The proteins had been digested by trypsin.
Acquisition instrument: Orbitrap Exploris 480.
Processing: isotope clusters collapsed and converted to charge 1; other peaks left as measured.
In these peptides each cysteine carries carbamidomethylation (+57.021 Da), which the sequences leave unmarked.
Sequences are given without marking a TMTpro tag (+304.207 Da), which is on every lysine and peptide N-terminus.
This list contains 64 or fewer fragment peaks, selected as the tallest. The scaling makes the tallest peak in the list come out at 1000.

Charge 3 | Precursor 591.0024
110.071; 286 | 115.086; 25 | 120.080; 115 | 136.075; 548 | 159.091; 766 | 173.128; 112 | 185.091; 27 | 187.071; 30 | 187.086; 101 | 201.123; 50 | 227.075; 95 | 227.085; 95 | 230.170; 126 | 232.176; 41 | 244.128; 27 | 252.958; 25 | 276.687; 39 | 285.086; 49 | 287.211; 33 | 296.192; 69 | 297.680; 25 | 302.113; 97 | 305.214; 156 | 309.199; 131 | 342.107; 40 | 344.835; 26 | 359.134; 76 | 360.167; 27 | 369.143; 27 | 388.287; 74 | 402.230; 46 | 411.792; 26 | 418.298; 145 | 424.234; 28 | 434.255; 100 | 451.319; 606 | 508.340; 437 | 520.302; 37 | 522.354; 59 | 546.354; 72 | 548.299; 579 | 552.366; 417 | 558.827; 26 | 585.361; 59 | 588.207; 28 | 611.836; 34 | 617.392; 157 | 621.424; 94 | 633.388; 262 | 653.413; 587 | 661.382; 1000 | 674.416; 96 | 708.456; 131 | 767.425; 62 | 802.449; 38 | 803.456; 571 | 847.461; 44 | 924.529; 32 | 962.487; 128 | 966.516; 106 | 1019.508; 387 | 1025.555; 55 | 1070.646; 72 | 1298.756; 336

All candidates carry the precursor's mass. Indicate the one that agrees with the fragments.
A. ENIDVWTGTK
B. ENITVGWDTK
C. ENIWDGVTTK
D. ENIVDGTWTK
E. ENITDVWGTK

C: ENIWDGVTTK. Matched fragment ions of the b and y series: 6 for A, 6 for B, 11 for C, 6 for D and 6 for E.

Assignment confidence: very high, 99%
Peak annotations:
- imm W, 159.09
- int(VT-CO), 173.13
- int(VT), 201.12
- y2++, 276.69
- int(WD), 302.11
- tag ion, 305.21
- int(WDG), 359.13
- b1, 434.26
- y1, 451.32
- a2, 520.30
- b2, 548.30
- y2, 552.37
- a3, 633.39
- y3, 653.41
- b3, 661.38
- b4, 847.46
- y6, 924.53
- b5, 962.49
- b6, 1019.51